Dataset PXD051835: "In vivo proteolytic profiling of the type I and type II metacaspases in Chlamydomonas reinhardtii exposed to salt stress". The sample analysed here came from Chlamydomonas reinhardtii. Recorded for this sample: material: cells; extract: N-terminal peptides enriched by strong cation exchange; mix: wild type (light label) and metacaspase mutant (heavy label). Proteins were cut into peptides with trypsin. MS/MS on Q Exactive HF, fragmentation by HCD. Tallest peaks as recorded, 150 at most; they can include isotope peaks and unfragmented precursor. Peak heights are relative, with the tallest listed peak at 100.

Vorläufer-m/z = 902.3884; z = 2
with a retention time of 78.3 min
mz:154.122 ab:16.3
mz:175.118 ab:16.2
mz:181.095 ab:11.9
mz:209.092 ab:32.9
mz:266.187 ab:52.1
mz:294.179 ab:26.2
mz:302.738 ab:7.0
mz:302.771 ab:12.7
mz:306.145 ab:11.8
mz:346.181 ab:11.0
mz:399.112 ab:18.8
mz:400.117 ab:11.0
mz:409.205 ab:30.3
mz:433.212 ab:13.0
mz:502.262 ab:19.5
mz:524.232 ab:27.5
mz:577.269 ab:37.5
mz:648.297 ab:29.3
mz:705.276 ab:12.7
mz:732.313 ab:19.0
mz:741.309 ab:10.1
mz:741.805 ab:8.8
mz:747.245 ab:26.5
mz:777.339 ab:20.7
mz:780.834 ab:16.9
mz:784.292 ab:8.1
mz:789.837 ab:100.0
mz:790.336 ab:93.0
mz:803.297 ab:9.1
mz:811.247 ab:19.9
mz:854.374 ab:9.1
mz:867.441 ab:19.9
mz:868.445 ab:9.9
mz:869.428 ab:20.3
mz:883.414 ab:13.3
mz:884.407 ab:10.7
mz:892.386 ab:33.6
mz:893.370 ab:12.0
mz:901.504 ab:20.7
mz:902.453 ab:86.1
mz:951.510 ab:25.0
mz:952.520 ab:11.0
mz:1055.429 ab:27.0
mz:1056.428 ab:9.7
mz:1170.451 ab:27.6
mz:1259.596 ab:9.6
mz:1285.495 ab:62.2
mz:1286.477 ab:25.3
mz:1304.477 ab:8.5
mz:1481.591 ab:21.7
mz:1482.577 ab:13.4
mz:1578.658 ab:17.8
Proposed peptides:
* QPPPVDDYDEAGSSGGGR - very strong
Modifications: none
Elemental formula: C74H110N22O31
Precursor error: -4.7 ppm
Explained intensity: 60%
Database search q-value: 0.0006
Source protein: SAM domain-containing protein (CHLRE_01g004550v5, A0A2K3E531)
Protein positions: 594-611
Protein's organism: Chlamydomonas reinhardtii
What each peak is:
  175.118 y1
  209.092 b2-NH3
  294.179 int. PPV
  306.145 b3-NH3
  346.181 y4
  409.205 int. PPVD
  433.212 y5
  502.262 b5-NH3
  524.232 int. PPVDD
  577.269 y7
  648.297 y8
  732.313 b7-NH3
  741.309 y15 2+
  741.805 y15 2+ iso1
  777.339 y9
  780.834 y16-H2O 2+
  789.837 y16 2+
  790.336 y16 2+ iso1
  892.386 y10
  893.370 precursor-H2O 2+
  1055.429 y11
  1056.428 y11 iso1
  1170.451 y12
  1285.495 y13
  1481.591 y15
  1578.658 y16